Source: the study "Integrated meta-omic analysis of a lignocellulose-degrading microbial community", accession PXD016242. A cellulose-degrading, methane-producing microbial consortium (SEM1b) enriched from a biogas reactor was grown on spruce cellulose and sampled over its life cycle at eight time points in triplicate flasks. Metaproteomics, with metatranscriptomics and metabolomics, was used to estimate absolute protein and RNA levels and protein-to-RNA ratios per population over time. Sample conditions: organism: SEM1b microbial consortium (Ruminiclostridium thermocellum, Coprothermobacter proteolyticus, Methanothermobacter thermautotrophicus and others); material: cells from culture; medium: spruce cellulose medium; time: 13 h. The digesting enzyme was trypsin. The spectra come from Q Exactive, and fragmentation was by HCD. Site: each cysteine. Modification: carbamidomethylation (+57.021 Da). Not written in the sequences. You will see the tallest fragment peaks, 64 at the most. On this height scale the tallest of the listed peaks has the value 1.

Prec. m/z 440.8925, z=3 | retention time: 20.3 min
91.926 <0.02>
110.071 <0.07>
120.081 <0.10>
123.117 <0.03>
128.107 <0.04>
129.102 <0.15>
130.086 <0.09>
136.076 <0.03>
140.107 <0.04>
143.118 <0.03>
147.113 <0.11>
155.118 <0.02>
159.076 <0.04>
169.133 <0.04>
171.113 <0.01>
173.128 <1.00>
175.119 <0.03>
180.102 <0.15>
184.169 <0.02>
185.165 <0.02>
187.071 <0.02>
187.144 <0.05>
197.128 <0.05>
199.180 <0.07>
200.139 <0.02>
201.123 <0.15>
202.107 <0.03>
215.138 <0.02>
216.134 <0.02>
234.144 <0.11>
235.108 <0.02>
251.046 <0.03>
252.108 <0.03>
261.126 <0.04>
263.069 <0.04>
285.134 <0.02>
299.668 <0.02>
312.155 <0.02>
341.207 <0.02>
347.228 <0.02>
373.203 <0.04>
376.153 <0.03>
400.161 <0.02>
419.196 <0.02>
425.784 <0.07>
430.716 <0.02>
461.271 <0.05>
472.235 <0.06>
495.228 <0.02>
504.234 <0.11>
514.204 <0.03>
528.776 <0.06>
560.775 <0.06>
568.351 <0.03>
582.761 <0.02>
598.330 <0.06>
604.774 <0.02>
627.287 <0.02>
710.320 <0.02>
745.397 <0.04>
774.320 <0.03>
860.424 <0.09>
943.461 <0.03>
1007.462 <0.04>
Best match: SLIM[+15.9949]DFHNLSK
Estimated confidence: near certain
Mods: oxidation on M4
Elemental formula: C58H93N15O18S
Error: +1.0 ppm
Explained intensity: 72%
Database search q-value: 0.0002
What each peak is:
91.926 <0.02> = ?
110.071 <0.07> = immonium H
120.081 <0.10> = immonium F
123.117 <0.03> = ?
128.107 <0.04> = ?
129.102 <0.15> = y1-H2O
130.086 <0.09> = y1-NH3
136.076 <0.03> = ?
140.107 <0.04> = ?
143.118 <0.03> = ?
147.113 <0.11> = y1
155.118 <0.02> = ?
159.076 <0.04> = ?
169.133 <0.04> = ?
171.113 <0.01> = ?
173.128 <1.00> = a2
175.119 <0.03> = ?
180.102 <0.15> = ?
184.169 <0.02> = ?
185.165 <0.02> = ?
187.071 <0.02> = ?
187.144 <0.05> = ?
197.128 <0.05> = ?
199.180 <0.07> = ?
200.139 <0.02> = ?
201.123 <0.15> = b2
202.107 <0.03> = ?
215.138 <0.02> = ?
216.134 <0.02> = y2-H2O
234.144 <0.11> = y2
235.108 <0.02> = ?
251.046 <0.03> = ?
252.108 <0.03> = int(HN)
261.126 <0.04> = int(IM[+15.9949])
263.069 <0.04> = int(M[+15.9949]D)
285.134 <0.02> = int(FH)
299.668 <0.02> = y5^2
312.155 <0.02> = ?
341.207 <0.02> = ?
347.228 <0.02> = y3
373.203 <0.04> = y6^2
376.153 <0.03> = int(IM[+15.9949]D)
400.161 <0.02> = int(DFH)
419.196 <0.02> = ?
425.784 <0.07> = ?
430.716 <0.02> = y7^2
461.271 <0.05> = y4
472.235 <0.06> = y8-CH4SO^2
495.228 <0.02> = y8-H2O^2
504.234 <0.11> = y8^2
514.204 <0.03> = int(DFHN)
528.776 <0.06> = y9-CH4SO^2
560.775 <0.06> = y9^2
568.351 <0.03> = ?
582.761 <0.02> = ?
598.330 <0.06> = y5
604.774 <0.02> = ?
627.287 <0.02> = ?
710.320 <0.02> = ?
745.397 <0.04> = y6
774.320 <0.03> = ?
860.424 <0.09> = y7
943.461 <0.03> = y8-CH4SO
1007.462 <0.04> = y8